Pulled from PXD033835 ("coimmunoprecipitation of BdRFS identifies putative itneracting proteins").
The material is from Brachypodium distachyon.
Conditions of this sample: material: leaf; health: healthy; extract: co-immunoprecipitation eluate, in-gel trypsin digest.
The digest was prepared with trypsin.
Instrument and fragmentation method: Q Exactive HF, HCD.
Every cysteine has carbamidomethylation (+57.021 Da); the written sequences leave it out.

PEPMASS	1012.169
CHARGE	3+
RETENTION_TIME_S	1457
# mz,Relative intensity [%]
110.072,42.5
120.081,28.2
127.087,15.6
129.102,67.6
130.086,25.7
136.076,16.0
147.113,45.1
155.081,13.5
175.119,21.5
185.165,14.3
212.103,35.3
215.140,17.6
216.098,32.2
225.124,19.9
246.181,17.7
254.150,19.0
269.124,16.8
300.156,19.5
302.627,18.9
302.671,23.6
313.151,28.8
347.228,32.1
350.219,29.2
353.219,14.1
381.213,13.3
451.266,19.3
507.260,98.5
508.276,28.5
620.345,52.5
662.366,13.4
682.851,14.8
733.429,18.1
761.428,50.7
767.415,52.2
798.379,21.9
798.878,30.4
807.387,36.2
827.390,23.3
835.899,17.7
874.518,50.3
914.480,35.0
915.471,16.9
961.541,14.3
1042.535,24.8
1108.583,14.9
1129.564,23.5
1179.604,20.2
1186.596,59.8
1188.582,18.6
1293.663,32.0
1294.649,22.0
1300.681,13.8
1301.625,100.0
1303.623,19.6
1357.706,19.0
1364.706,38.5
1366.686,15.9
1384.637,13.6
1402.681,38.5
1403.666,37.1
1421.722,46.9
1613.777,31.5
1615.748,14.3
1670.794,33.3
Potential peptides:
1. LVHTGPGVLSM(ox)ANAGPNTN(deam)GSQFFICTVK (0.98)
Formula: C132H208N36O42S2
Theoretical neutral mass: 3033.4688 Da
Bond coverage: 23 of 28
Source protein: Peptidyl-prolyl cis-trans isomerase (LOC100840120, I1HN82)
Residues: 164-192
Protein's organism: Brachypodium distachyon
Observed mass: 3033.485 Da
Interpreted peaks:
  110.07 H immonium
  120.08 F immonium
  127.09 GP-CO internal
  129.10 y1-H2O
  130.09 y1-NH3
  147.11 y1
  155.08 GP internal
  185.17 a2
  212.10 PN internal
  216.10 NT internal
  246.18 y2
  254.15 PGV internal
  269.12 GPN internal
  313.15 PNT internal
  347.23 y3
  350.22 b3
  381.21 b8++
  451.27 b4
  507.26 y4
  620.35 y5
  662.37 b7
  682.85 b14++
  761.43 b8
  767.42 y6
  798.38 y14-H2O++
  798.88 y14-NH3++
  807.39 y14++
  827.39 y15-NH3++
  835.90 y15++
  874.52 b9
  914.48 y7
  961.54 b10
  1042.54 y8
  1108.58 b11
  1129.56 y9
  1179.60 b12
  1186.60 y10
  1293.66 b13
  1301.63 y11
  1364.71 b14
  1384.64 y12-H2O
  1402.68 y12
  1421.72 b15
  1613.78 y14
  1670.79 y15